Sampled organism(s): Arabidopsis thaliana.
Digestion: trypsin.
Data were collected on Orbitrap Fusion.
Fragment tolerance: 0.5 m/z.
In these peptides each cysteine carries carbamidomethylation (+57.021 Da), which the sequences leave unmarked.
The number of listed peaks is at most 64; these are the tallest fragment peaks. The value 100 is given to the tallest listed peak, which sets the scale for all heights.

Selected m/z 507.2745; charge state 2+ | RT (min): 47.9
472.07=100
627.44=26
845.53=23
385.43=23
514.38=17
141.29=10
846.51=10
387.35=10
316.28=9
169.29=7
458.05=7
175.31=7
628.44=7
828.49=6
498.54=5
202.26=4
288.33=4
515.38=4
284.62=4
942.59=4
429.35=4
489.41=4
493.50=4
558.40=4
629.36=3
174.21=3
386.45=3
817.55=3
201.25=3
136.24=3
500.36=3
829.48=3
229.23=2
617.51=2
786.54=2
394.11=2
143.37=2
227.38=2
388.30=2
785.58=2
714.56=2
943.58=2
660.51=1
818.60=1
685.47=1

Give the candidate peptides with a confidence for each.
{"VERDEPIR": 0.99}

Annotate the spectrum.
y1 = 175.31, a2 = 201.25, b2 = 229.23, y2 = 288.33, y3 or b3 = 385.43, y7 2+ = 458.05, parent-H2O 2+ = 498.54, b4 = 500.36, y4 = 514.38, y4 isotope = 515.38, y6 = 785.58

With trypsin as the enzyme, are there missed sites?
After R3; 1 in total.

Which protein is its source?
DUF1262 family protein (DUF1262) (C24_LOCUS5022, A0A5S9WSS8), residues 363 to 370 (other genes whose proteins hold it: 3).